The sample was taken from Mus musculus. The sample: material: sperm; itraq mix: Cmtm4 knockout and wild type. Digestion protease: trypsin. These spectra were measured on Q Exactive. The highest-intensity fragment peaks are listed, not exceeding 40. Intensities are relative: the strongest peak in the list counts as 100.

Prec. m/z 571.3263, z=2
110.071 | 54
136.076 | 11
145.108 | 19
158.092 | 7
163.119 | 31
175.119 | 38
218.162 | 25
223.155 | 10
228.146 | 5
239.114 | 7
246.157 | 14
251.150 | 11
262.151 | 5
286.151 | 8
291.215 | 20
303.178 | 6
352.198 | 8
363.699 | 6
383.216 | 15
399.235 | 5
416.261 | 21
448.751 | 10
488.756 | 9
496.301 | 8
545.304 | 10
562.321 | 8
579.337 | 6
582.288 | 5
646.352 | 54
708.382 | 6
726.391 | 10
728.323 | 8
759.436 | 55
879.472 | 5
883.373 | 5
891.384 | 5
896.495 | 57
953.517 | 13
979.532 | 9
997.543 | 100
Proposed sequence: (itraq4)-THLTELQR
Confidence: near certain, 99%
Alternative assignments: none
Mods: an iTRAQ 4-plex tag on the N-terminus; Calculated mass: 1140.6373 Da; Matched intensity: 67%; Source protein: 2-oxoglutarate dehydrogenase complex component E1 (Ogdh, Q60597); Residues: 1001-1008; Observed mass: 1140.638 Da; Residues the ladder does not order: none
Marked peaks: 896.495 (y7), 759.436 (y6), 110.071 (imm. H), 646.352 (y5), 175.119 (y1), 218.162 (a1), 416.261 (y3), 145.108 (intact tag), 383.216 (b2), 246.157 (b1), 251.150 (HL internal), 223.155 (HL-CO internal), 448.751 (y7++), 726.391 (b5), 545.304 (y4), 286.151 (y2-NH3), 562.321 (precursor-H2O++), 496.301 (b3), 352.198 (HLT internal), 158.092 (y1-NH3), 708.382 (b5-H2O), 579.337 (b4-H2O), 303.178 (y2), 363.699 (b5++), 399.235 (y3-NH3), 879.472 (y7-NH3)